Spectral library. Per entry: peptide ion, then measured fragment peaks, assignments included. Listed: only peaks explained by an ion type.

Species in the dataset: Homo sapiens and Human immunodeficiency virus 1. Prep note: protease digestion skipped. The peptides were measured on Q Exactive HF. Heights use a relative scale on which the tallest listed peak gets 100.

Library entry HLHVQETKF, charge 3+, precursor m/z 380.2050
84.045	15	imm. E-18
84.081	46	imm. K-17
86.097	79	imm. L/I
101.071	12	imm. Q
110.071	44	imm. H
120.081	100	imm. F
166.086	46	y1
212.140	4	int(TK-18)
223.156	11	a2
228.134	5	int(VQ)
230.150	16	int(TK)
251.150	35	b2
294.181	9	y2
360.214	14	a3
370.198	79	b3-18
388.209	39	b3
395.229	5	y3
414.212	4	b7-18^2+
487.278	11	b4
506.259	7	y4-18
524.271	6	y4
615.336	24	b5
635.302	13	y5-17
652.330	5	y5
744.382	19	b6
827.417	4	b7-18
845.425	7	b7
1138.600	26	precursor
P(correct): 99%

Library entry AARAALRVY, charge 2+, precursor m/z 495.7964
72.081	9	imm. V
86.097	5	imm. L/I
115.087	2	a2
136.076	4	imm. Y
143.082	1	b2
182.081	2	y1
692.412	2	y6
693.415	3	b7-17
710.441	5	b7
792.484	1	b8-17
831.484	1	y7-17
990.584	100	precursor
P(correct): 99%

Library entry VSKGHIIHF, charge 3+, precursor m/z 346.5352
72.081	100	imm. V
84.081	13	imm. K-17
86.097	21	imm. L/I
110.071	23	imm. H
120.081	26	imm. F
159.113	4	a2
166.086	12	y1
187.108	2	b2
195.088	3	int(GH)
198.124	2	int(SK-18)
216.135	6	int(SK)
251.150	5	int(HI)
285.135	1	y2-18
303.145	15	y2
308.172	7	int(GHI)
364.234	3	int(HII)
410.215	3	int(SKGH)
416.229	5	y3
421.255	4	int(GHII)
509.284	2	b5
529.314	4	y4
666.373	4	y5
723.393	18	y6
851.489	4	y7
920.508	2	y8-18
938.520	23	y8
P(correct): 99%